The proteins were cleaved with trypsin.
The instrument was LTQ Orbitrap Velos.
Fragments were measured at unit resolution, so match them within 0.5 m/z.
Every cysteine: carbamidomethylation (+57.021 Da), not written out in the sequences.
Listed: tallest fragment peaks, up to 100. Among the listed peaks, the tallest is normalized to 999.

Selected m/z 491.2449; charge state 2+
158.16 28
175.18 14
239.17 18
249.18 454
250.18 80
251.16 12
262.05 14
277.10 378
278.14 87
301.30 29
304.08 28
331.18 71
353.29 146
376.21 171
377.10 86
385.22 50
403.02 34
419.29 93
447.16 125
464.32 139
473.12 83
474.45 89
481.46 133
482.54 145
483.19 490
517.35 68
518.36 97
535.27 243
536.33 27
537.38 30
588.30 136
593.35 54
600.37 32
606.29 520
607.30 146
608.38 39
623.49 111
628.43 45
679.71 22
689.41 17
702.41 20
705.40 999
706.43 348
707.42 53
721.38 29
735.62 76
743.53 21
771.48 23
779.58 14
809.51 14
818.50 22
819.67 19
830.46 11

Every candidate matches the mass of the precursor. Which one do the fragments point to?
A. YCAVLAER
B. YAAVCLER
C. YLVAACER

Answer: C (YLVAACER). The counts of b and y ions that match are 4 for A, 3 for B and 12 for C.

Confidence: very strong, 99%
Annotation: 158.16 y1-NH3 | 175.18 y1 | 249.18 a2 | 277.10 b2 | 353.29 y6 2+ | 376.21 b3 | 419.29 a4 | 447.16 y3-NH3 or b4 | 464.32 y3 | 482.54 prec-H2O 2+ | 483.19 prec-NH3 2+ | 517.35 y4-H2O | 518.36 b5 | 535.27 y4 | 536.33 y4 isotope | 588.30 y5-H2O | 606.29 y5 | 607.30 y5 isotope | 705.40 y6 | 706.43 y6 isotope | 818.50 y7